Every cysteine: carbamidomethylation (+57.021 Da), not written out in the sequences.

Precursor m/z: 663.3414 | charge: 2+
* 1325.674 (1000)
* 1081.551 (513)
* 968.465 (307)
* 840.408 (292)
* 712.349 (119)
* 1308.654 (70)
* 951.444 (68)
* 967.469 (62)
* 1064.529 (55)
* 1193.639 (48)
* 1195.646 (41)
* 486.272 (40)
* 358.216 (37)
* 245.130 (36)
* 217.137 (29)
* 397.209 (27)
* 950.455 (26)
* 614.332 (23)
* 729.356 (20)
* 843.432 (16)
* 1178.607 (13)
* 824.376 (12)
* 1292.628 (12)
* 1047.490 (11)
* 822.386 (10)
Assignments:
a2: 217.137
b2: 245.130
b3: 358.216
y3: 397.209
b4: 486.272
b5: 614.332
y6: 712.349
b6: 729.356
y7: 840.408
y8-H2O: 950.455
y8-NH3: 951.444
y8: 968.465
y9-NH3: 1064.529
y9: 1081.551
precursor: 1325.674
Candidate: MLLQQDLSSYK
P(correct): 0.99
Molecular formula: C58H96N14O19S
Precursor mass error: -1.1 ppm
Matched intensity: 90%
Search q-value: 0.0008
Species: Mus musculus
Neutral mass: 1324.668 Da

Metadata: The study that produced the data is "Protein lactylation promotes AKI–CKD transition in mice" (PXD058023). Source species: Mus musculus. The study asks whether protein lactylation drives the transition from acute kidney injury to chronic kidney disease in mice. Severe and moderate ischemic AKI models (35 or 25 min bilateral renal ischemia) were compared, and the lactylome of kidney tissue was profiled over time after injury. The sample: material: kidney. Proteolytic enzyme: trypsin. MS instrument: timsTOF Pro. Fragment peaks have been charge-reduced to 1+ wherever their charge could be determined.